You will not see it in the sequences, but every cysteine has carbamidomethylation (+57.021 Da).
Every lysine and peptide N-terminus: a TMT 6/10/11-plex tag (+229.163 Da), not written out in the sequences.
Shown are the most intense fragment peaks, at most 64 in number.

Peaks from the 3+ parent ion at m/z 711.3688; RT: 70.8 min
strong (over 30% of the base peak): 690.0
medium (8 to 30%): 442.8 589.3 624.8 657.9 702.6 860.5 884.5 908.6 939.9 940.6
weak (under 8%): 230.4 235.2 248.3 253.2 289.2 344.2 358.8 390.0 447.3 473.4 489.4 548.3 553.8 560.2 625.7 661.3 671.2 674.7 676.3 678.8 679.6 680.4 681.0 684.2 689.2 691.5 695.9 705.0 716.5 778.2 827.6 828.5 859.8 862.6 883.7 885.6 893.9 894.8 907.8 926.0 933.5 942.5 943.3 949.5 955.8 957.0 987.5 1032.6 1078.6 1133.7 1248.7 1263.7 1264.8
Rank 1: M(ox)EAEAEAEAAPAPATAK, probability 0.90
Mods: oxidation on M1
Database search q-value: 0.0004
Source protein: Protein SDA1 (PAPYR_3715, A0ABQ8UTD5)
Protein positions: 638-654
Measured neutral mass: 2131.085 Da
Residues whose order the peaks leave open: M1-E8, P11-A12, P13-K17
Fragment annotation: 358.8 (y5 2+) | 442.8 (y7 2+) | 553.8 (b8 2+) | 589.3 (b9 2+) | 624.8 (b10 2+) | 884.5 (y7) | 885.6 (y7 isotope) | 949.5 (a7) | 1248.7 (b10)

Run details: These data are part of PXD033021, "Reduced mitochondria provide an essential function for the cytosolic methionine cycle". The sample was taken from Paratrimastix pyriformis. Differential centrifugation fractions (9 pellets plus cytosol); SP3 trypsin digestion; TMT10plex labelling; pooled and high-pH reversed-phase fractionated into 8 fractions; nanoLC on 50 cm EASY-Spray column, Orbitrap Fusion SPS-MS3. Recorded for this sample: material: cells; tmt channels: differential centrifugation subcellular fractions (LOPIT). Digestion protease: trypsin. Setup: Orbitrap Fusion, CID. Expect fragment mass errors of up to 0.5 m/z.